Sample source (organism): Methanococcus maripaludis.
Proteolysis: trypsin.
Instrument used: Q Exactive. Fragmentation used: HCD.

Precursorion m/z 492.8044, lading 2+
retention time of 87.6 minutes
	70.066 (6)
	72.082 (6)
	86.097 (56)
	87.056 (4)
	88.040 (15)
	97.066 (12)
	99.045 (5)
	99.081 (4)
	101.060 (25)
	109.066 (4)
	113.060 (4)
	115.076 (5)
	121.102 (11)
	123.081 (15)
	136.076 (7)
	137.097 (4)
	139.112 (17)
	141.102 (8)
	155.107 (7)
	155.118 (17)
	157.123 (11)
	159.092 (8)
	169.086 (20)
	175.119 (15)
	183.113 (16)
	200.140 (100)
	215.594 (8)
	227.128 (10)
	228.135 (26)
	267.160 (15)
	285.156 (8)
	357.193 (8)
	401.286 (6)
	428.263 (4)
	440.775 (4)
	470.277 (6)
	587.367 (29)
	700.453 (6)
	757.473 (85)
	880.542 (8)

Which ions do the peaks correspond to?
175.119 -> y1+ +R | 401.286 -> y3+ +IL | 587.367 -> y4+ +W | 700.453 -> y5+ +I | 757.473 -> y6+ +G | 228.135 -> b2+ +NI | 285.156 -> b3+ +G | 87.056 -> a1+ | 200.140 -> a2+ | 357.193 -> internal-GIW | 470.277 -> internal-IGIW | 86.097 -> L/I immonium | 159.092 -> W immonium

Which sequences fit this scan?
NIGIWILR (99%)

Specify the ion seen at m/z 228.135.
m/z 228.135 corresponds to b2+, i.e. the first 2 residues (NI), charge 1+.

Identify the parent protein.
Uncharacterized protein (HNP96_000942, A0A2L1CB38), residues 467 to 474 (shared; other genes: 11).